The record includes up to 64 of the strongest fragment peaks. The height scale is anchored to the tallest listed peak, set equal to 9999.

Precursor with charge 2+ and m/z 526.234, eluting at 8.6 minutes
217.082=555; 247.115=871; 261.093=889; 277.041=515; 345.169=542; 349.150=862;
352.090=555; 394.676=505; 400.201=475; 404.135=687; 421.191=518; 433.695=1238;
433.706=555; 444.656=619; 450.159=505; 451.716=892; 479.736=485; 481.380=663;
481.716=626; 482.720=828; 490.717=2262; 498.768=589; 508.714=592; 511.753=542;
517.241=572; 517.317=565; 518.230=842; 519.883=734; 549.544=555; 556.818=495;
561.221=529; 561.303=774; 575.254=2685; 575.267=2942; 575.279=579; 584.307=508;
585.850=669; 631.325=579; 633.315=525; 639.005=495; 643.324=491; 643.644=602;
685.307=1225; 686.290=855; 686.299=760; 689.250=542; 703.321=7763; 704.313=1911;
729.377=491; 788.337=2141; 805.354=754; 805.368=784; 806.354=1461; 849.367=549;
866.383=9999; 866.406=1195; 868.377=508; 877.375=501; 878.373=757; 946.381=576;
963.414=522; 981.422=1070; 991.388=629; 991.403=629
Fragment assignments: 247.12 y2+ +PM; 575.25 y5+ +RDG; 703.32 y6+ +Q; 866.38 y7+ +Y; 433.70 y7++; 490.72 y8++ +N; 349.15 b3+ +ANY; 633.32 b5+ +QR; 805.35 b7+ +DG; 451.72 b8++ +P; 685.31 y6-H2O+; 686.29 y6-NH3+; 849.37 y7-NH3+; 963.41 y8-NH3+; 481.72 y8-H2O++; 788.34 b7-NH3+; 394.68 b7-NH3++
Candidates:
- ANYQRDGPM (prob. 99%)
PTMs: none; Bond coverage: 7 of 8; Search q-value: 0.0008

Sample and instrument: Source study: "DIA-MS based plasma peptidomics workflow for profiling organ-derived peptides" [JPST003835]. The sample comes from Mus musculus. Sample conditions: material: liver; extract: endogenous peptide extract. Keep in mind that nobody digested this sample with a protease before measuring it. Acquisition instrument: timsTOF HT.